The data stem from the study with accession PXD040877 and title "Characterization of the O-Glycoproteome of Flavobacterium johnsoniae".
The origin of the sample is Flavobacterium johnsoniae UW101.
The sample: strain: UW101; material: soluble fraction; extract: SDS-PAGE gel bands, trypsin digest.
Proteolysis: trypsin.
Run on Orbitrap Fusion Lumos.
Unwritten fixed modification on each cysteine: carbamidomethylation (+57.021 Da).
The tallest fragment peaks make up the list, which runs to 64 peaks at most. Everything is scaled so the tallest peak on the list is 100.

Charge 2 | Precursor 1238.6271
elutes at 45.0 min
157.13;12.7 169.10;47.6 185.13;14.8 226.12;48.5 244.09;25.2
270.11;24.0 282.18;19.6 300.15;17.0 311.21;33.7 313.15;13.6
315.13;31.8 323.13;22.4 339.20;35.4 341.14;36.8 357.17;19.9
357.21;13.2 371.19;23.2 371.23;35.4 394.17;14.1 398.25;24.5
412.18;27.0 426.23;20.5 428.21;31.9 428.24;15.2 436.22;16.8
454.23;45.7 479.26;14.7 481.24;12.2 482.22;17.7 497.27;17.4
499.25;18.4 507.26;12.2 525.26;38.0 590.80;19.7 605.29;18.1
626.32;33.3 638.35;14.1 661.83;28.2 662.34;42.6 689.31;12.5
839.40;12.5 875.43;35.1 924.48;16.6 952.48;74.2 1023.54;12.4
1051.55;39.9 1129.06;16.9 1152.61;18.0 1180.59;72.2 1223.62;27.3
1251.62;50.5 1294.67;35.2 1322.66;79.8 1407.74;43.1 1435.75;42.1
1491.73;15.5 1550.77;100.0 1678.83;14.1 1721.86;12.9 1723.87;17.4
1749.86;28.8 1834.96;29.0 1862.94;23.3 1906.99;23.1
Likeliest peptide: IAGRPEQAEVEAAIDQAIADGPALA (confident)
Modifications: none
Chemical formula: C106H174N30O38
Monoisotopic mass: 2475.2605 Da
Precursor mass error: -8.4 ppm
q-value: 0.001
Species: Flavobacterium johnsoniae
Precursor neutral mass: 2475.240 Da
Specificity: one end was not made by the enzyme
Order not shown by the fragments: I1-A2, G3-R4, P5-E9, A19-D20, P22-A25
Matched peaks: y4 (371.23), y5 +G (428.24), b2 +IA (185.13), b4 +GR (398.25), b9 (952.48), b10 +V (1051.55), b11 +E (1180.59), b12 +A (1251.62), b12²⁺ (626.32), b13 +A (1322.66), b13²⁺ (661.83), b14 +I (1435.75), b15 +D (1550.77), b16 +Q (1678.83), b17 +A (1749.86), b17²⁺ (875.43), b18 +I (1862.94), y6-H2O (525.26), a2 (157.13), a9 (924.48), a12 (1223.62), a13 (1294.67), a17 (1721.86), a18 (1834.96), internal PA (169.10), internal GPA (226.12), internal DQ (244.09), internal DGP (270.11), internal PAL (282.18), internal AEV (300.15), internal DQA (315.13), internal GPAL (339.20), internal ADGP (341.14), internal IDQ (357.17), internal VEAA (371.19), internal QAEV (428.21), b13²⁺ iso1 (662.34)